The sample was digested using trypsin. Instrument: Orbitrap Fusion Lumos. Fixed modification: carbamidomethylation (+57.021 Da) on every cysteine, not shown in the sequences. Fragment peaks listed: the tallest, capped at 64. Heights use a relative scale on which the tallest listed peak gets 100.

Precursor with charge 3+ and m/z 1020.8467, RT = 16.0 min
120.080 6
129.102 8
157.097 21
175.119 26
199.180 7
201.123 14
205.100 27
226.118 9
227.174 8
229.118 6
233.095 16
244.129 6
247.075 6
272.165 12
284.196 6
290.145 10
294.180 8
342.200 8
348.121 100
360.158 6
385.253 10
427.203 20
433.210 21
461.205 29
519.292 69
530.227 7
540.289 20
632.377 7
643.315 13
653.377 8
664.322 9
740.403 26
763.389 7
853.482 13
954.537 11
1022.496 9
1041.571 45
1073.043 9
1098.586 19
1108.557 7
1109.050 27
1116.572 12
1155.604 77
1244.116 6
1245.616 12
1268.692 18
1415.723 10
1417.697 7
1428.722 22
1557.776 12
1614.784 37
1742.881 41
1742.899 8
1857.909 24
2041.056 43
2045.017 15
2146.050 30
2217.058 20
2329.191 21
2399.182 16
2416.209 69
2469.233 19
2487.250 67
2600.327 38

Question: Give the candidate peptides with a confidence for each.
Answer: TMDILASLATSVDKGECLGGSTLSLLHDR, 99%

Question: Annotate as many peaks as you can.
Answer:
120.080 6 unassigned
129.102 8 unassigned
157.097 21 unassigned
175.119 26 y1
199.180 7 internal IL-CO
201.123 14 internal SL
205.100 27 a2
226.118 9 unassigned
227.174 8 internal IL
229.118 6 internal DI
233.095 16 b2
244.129 6 internal DK
247.075 6 internal MD
272.165 12 unassigned
284.196 6 unassigned
290.145 10 y2
294.180 8 unassigned
342.200 8 internal DIL
348.121 100 b3
360.158 6 internal MDI
385.253 10 unassigned
427.203 20 y3
433.210 21 a4
461.205 29 b4
519.292 69 unassigned
530.227 7 unassigned
540.289 20 y4
632.377 7 unassigned
643.315 13 unassigned
653.377 8 y5
664.322 9 unassigned
740.403 26 y6
763.389 7 unassigned
853.482 13 y7
954.537 11 y8
1022.496 9 unassigned
1041.571 45 y9
1073.043 9 y20^2
1098.586 19 y10
1108.557 7 y21^2
1109.050 27 unassigned
1116.572 12 unassigned
1155.604 77 y11
1244.116 6 y24^2
1245.616 12 unassigned
1268.692 18 y12
1415.723 10 unassigned
1417.697 7 unassigned
1428.722 22 y13
1557.776 12 y14
1614.784 37 y15
1742.881 41 y16
1742.899 8 unassigned
1857.909 24 y17
2041.056 43 unassigned
2045.017 15 unassigned
2146.050 30 unassigned
2217.058 20 unassigned
2329.191 21 y22
2399.182 16 y23-NH3
2416.209 69 y23
2469.233 19 y24-H2O
2487.250 67 y24
2600.327 38 y25

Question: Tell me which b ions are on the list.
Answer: b2, b3 and b4.

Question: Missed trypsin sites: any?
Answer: Count: 1. Location: after K14.